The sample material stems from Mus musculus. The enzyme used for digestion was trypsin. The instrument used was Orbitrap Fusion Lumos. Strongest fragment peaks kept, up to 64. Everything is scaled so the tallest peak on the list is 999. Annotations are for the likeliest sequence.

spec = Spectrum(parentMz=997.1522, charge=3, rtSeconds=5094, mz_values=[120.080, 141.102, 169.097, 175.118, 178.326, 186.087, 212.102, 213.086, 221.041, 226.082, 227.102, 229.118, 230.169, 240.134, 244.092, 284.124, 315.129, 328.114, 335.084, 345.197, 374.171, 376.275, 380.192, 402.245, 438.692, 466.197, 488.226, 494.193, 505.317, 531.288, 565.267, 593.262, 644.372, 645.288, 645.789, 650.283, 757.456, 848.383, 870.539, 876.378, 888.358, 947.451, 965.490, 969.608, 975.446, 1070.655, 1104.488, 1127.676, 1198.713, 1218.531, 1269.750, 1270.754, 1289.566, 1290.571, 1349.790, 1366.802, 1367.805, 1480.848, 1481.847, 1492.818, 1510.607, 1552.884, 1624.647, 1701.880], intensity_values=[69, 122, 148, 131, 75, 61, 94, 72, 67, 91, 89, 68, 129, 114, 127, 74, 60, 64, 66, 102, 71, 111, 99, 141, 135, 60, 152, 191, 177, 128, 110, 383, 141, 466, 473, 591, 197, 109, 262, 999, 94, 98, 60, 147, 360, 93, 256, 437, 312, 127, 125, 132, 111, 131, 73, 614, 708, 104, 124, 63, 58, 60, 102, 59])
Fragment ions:
ion	m/z
internal PA-28	141.102
internal PA	169.097
y1	175.118
internal NA	186.087
internal NP	212.102
internal AC[+45.9877]	221.041
internal EN-18	226.082
internal PE	227.102
internal EV	229.118
tag ion	230.169
internal PAA	240.134
internal EN	244.092
internal GPE	284.124
internal ENA	315.129
internal NAC[+45.9877]	335.084
b1	345.197
y3	402.245
a2	466.197
b2	494.193
y4	531.288
a3	565.267
b3	593.262
y5	644.372
b4	650.283
y6	757.456
a6	848.383
y7	870.539
b6	876.378
a7	947.451
y8	969.608
b7	975.446
y9	1070.655
b8	1104.488
y10	1127.676
y11	1198.713
b9	1218.531
y12	1269.750
y12 M+1	1270.754
b10	1289.566
b10 M+1	1290.571
y13	1366.802
y13 M+1	1367.805
y14	1480.848
y14 M+1	1481.847
Top candidate: [+229.1629]-DC[+45.9877]VGPEVENAC[+45.9877]ANPAAGTVILLENLR
P(correct): 99%
Mods: a TMT 6/10/11-plex tag on the N-terminus, methylthio (MMTS) blocking on C2 and methylthio (MMTS) blocking on C11; Formula: C122[13C]4H210N33[15N]O41S4; Precursor mass error: -1.1 ppm; Share of listed intensity explained: 78%; Cleavages seen: 22 of 25; Protein's organism: Mus musculus; Neutral mass: 2988.435 Da